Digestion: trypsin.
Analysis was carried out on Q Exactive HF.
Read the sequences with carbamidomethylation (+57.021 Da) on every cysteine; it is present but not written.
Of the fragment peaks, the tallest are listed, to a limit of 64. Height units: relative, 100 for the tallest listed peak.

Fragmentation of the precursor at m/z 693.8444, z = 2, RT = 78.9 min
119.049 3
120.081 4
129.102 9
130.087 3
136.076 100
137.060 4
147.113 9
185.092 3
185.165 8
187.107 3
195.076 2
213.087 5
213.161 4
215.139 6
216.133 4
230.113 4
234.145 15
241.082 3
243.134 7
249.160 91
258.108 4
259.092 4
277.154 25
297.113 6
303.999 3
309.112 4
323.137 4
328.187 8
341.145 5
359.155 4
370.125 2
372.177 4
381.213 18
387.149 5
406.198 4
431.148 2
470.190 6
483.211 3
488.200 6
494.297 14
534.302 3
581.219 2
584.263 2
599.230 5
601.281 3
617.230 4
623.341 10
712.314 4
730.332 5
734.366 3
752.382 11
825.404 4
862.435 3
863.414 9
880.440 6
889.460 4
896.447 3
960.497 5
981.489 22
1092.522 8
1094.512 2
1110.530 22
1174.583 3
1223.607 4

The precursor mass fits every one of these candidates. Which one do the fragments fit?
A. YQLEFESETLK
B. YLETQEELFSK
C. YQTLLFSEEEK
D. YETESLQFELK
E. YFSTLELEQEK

The peptide is YLETQEELFSK (B).

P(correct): 0.99
Annotation: 136.076: immonium Y | 249.160: a2 | 277.154: b2 | 1110.530: y9 | 981.489: y8 | 381.213: y3 | 234.145: y2 | 494.297: y4 | 752.382: y6 | 623.341: y5 | 129.102: y1-H2O | 863.414: y7-NH3 | 147.113: y1 | 1092.522: y9-H2O | 243.134: int. LE | 488.200: int. ETQE | 880.440: y7 | 215.139: int. LE-CO | 341.145: int. ETQ-H2O | 387.149: int. QEE | 230.113: int. TQ | 259.092: int. EE | 120.081: immonium F | 359.155: int. ETQ | 372.177: int. EEL | 216.133: y2-H2O | 258.108: int. QE | 1223.607: y10 | 406.198: b3 | 130.087: y1-NH3 | 862.435: y7-H2O | 734.366: y6-H2O | 241.082: int. EE-H2O